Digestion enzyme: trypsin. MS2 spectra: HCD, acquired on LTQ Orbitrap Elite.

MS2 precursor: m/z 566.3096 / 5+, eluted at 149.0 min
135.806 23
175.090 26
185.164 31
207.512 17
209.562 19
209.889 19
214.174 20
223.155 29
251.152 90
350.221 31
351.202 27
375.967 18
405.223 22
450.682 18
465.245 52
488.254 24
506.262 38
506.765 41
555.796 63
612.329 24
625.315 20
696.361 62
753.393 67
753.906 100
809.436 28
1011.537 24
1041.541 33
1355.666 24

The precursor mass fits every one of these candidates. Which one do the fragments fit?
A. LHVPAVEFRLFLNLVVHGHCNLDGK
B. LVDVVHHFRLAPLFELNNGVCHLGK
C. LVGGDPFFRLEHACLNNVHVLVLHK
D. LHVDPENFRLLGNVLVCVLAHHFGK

Select D (LHVDPENFRLLGNVLVCVLAHHFGK).

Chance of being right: 0.99
Assignments: a2 at 223.155, b2 at 251.152, b3 at 350.221, y3 at 351.202, y7^2+ at 405.223, b4 at 465.245, y4 at 488.254, y9^2+ at 506.262, y9^2+ 13C at 506.765, y10^2+ at 555.796, y11^2+ at 612.329, y5 at 625.315, y6 at 696.361, b13^2+ at 753.393, y7 at 809.436, y9 at 1011.537